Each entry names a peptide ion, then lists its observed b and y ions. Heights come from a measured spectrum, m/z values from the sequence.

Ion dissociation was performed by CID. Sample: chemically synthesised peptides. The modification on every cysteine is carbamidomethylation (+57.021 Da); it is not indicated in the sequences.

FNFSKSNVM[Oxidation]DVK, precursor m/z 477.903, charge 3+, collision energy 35
<peaks>
585.795 -> I=100.00 = y10^2
593.763 -> I=47.00 = b10^2
642.816 -> I=33.01 = y11^2
512.261 -> I=32.01 = y9^2
246.181 -> I=26.00 = y2
262.119 -> I=26.00 = b2
508.244 -> I=9.00 = y4
468.745 -> I=8.00 = y8^2
409.187 -> I=5.00 = b3
808.387 -> I=5.00 = y7
607.312 -> I=4.00 = y5
404.697 -> I=3.00 = y7^2
462.732 -> I=3.00 = b8^2
147.113 -> I=2.00 = y1
304.160 -> I=2.00 = y5^2
361.208 -> I=2.00 = y3
496.219 -> I=2.00 = b4
624.314 -> I=2.00 = b5
413.198 -> I=1.00 = b7^2
924.457 -> I=1.00 = b8
</peaks>

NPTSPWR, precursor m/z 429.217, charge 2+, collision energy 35
<peaks>
372.195 -> I=100.00 = y6^2
458.251 -> I=79.98 = y3
545.283 -> I=79.98 = y4
646.331 -> I=60.01 = y5
212.103 -> I=39.99 = b2
</peaks>

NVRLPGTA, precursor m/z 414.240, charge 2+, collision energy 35
<peaks>
370.220 -> I=100.00 = b3
614.362 -> I=89.99 = y6
483.304 -> I=52.98 = b4
345.177 -> I=40.99 = y4
214.119 -> I=32.01 = b2
637.378 -> I=10.00 = b6
738.426 -> I=7.00 = b7
458.261 -> I=6.00 = y5
357.219 -> I=5.00 = y7^2
191.103 -> I=4.00 = y2
290.682 -> I=3.00 = b5^2
580.357 -> I=2.00 = b5
713.430 -> I=2.00 = y7
</peaks>

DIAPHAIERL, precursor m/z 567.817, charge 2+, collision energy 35
<peaks>
418.243 -> I=100.00 = y7^2
369.716 -> I=45.00 = y6^2
835.478 -> I=35.01 = y7
453.761 -> I=34.01 = y8^2
510.303 -> I=30.00 = y9^2
601.367 -> I=27.00 = y5
530.330 -> I=12.00 = y4
229.118 -> I=10.00 = b2
502.270 -> I=8.00 = b9^2
738.426 -> I=7.00 = y6
906.516 -> I=7.00 = y8
417.246 -> I=6.00 = y3
288.203 -> I=4.00 = y2
300.155 -> I=4.00 = b3
534.267 -> I=4.00 = b5
605.304 -> I=4.00 = b6
718.388 -> I=3.00 = b7
397.208 -> I=2.00 = b4
847.431 -> I=2.00 = b8
</peaks>

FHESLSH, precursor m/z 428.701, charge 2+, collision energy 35
<peaks>
285.135 -> I=100.00 = b2
572.267 -> I=93.99 = y5
355.167 -> I=87.99 = y6^2
156.077 -> I=21.00 = y1
414.177 -> I=18.01 = b3
443.225 -> I=16.00 = y4
701.325 -> I=15.00 = b6
286.637 -> I=13.00 = y5^2
243.109 -> I=8.00 = y2
351.166 -> I=7.00 = b6^2
501.209 -> I=7.00 = b4
614.293 -> I=4.00 = b5
356.193 -> I=2.00 = y3
709.326 -> I=2.00 = y6
</peaks>

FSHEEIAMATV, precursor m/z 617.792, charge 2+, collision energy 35
<peaks>
559.253 -> I=100.00 = b10^2
1016.451 -> I=49.00 = b9
500.742 -> I=41.99 = y9^2
945.413 -> I=31.01 = b8
508.729 -> I=21.00 = b9^2
219.134 -> I=17.00 = y2
501.209 -> I=17.00 = b4
814.373 -> I=17.00 = b7
743.336 -> I=16.00 = b6
492.249 -> I=15.00 = y5
290.171 -> I=10.00 = y3
421.212 -> I=6.00 = y4
473.210 -> I=4.00 = b8^2
630.252 -> I=4.00 = b5
372.167 -> I=3.00 = b3
544.258 -> I=3.00 = y10^2
605.333 -> I=3.00 = y6
1117.498 -> I=3.00 = b10
315.630 -> I=1.00 = b5^2
1000.477 -> I=1.00 = y9
</peaks>

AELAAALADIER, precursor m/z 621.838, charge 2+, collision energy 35
<peaks>
532.273 -> I=100.00 = y4
603.310 -> I=79.98 = y5
826.430 -> I=32.01 = b9
716.394 -> I=28.00 = y6
527.282 -> I=24.00 = b6
711.404 -> I=24.00 = b8
787.431 -> I=24.00 = y7
640.366 -> I=20.00 = b7
858.468 -> I=20.00 = y8
314.171 -> I=12.00 = b3
586.320 -> I=12.00 = y11^2
385.208 -> I=8.00 = b4
394.219 -> I=8.00 = y7^2
456.245 -> I=8.00 = b5
521.798 -> I=8.00 = y10^2
929.505 -> I=8.00 = y9
417.246 -> I=4.00 = y3
</peaks>

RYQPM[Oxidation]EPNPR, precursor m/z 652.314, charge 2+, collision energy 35
<peaks>
483.267 -> I=100.00 = y4
612.310 -> I=58.01 = y5
821.361 -> I=54.98 = b6
1032.457 -> I=13.00 = b8
272.172 -> I=8.00 = y2
448.230 -> I=8.00 = b3
1147.520 -> I=6.00 = y9
856.398 -> I=5.00 = y7
320.172 -> I=2.00 = b2
692.318 -> I=2.00 = b5
1129.510 -> I=2.00 = b9
759.345 -> I=1.00 = y6
984.457 -> I=1.00 = y8
</peaks>

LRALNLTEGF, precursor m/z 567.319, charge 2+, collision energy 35
<peaks>
911.531 -> I=100.00 = b8
782.488 -> I=72.02 = b7
681.441 -> I=68.02 = b6
223.108 -> I=48.00 = y2
484.780 -> I=42.99 = b9^2
968.552 -> I=37.99 = b9
453.198 -> I=37.01 = y4
454.314 -> I=33.01 = b4
352.150 -> I=21.00 = y3
166.086 -> I=16.00 = y1
680.325 -> I=15.00 = y6
456.269 -> I=11.00 = b8^2
270.192 -> I=8.00 = b2
864.446 -> I=8.00 = y8
391.748 -> I=5.00 = b7^2
341.230 -> I=4.00 = b3
793.409 -> I=1.00 = y7
</peaks>